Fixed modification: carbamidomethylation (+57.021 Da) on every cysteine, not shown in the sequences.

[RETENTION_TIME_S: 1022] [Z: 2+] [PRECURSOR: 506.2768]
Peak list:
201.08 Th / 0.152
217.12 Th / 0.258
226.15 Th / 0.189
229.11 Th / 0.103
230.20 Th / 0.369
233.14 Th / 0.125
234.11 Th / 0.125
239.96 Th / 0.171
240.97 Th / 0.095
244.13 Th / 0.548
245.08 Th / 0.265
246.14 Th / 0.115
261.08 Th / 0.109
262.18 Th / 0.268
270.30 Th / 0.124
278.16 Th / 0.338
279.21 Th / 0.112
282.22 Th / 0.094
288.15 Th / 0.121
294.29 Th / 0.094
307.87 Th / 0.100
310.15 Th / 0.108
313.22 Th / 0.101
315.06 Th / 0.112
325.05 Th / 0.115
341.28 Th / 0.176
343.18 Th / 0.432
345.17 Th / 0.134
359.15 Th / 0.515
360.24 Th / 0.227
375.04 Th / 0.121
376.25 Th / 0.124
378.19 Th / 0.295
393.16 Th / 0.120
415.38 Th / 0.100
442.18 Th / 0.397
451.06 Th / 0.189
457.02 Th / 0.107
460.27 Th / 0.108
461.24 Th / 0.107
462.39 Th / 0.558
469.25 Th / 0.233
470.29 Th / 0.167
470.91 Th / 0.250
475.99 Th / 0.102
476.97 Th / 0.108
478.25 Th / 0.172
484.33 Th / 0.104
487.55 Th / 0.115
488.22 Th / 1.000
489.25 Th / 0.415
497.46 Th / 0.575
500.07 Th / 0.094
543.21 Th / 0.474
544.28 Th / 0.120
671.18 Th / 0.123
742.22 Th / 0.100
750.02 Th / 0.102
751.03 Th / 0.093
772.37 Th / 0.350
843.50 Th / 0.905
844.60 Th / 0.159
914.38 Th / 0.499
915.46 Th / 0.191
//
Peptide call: PAATQPTTPK
Match confidence: almost certain
Modified residues: none | Error: -0.6 ppm | Intensity explained: 34% | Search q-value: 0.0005 | Measured neutral mass: 1010.539 Da
Fragment assignments: {"y8": 843.50, "p-H2O++": 497.46, "y2": 244.13, "y9": 914.38, "y5": 543.21, "y7": 772.37, "b5": 469.25, "y9 13C": 915.46, "y2-H2O": 226.15, "b4": 341.28, "b3": 239.96, "y8 13C": 844.60, "y3": 345.17, "y6": 671.18, "y5 13C": 544.28, "a4": 313.22}

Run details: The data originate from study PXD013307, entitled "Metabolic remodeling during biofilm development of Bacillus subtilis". Sample: Bacillus subtilis subsp. subtilis NCIB 3610 = ATCC 6051 = DSM 10. The sample: strain: NCIB 3610; material: pellicle biofilm cells; time: 32 h. The proteins had been digested by trypsin. The spectra were recorded with HCD fragmentation. Fragment masses are of low resolution, good to about 0.5 m/z.